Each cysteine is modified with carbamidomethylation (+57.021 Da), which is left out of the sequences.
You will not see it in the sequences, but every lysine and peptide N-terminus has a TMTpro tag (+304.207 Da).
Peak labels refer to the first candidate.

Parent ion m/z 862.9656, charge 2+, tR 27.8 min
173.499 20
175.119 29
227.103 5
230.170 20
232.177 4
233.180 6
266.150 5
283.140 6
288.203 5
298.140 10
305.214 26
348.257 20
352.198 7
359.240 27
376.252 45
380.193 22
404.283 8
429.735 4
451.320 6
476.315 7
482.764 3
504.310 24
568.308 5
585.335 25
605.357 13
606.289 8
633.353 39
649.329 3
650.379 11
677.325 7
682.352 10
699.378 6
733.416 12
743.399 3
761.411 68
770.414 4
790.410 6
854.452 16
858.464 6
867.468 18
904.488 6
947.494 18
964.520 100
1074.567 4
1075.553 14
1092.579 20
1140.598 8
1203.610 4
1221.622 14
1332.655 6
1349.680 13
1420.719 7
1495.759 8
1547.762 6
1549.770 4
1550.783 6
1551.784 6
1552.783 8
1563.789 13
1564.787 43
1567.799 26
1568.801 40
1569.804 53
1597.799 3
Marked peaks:
y1 175.12
y2 288.20
y3 359.24
y5 585.34
y6 699.38
y7 770.41
y8 867.47
y9 964.52
y9++ 482.76
y10 1092.58
y11 1221.62
y12 1349.68
b1 376.25
b2 504.31
b3 633.35
b4 761.41
b5 858.46
b8 1140.60
y5-NH3 568.31
y6-NH3 682.35
y9-NH3 947.49
y10-H2O 1074.57
y10-NH3 1075.55
y11-H2O 1203.61
y12-NH3 1332.66
b4-H2O 743.40
a1 348.26
a2 476.32
a3 605.36
a4 733.42
p-NH3++ 854.45
PE internal 227.10
PPA internal 266.15
PAN internal 283.14
PEA internal 298.14
PPAN internal 380.19
PPANPE internal 606.29
cleaved tag 305.21
Ranking: {"AQEQPPANPEALR": "firm, 99%"}
PTMs: only the fixed ones; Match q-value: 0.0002; Source protein: Proline dehydrogenase (Prodh, F1MAR6); Position in protein: 52-64; Taxon: Rattus norvegicus; Order not fixed by the main ion series: P9-E10

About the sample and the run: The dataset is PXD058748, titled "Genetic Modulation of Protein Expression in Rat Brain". Source species: Rattus norvegicus. Recorded for this sample: material: whole brain. Peptides were generated by digestion with trypsin. Recorded with HCD fragmentation (instrument: Orbitrap Fusion).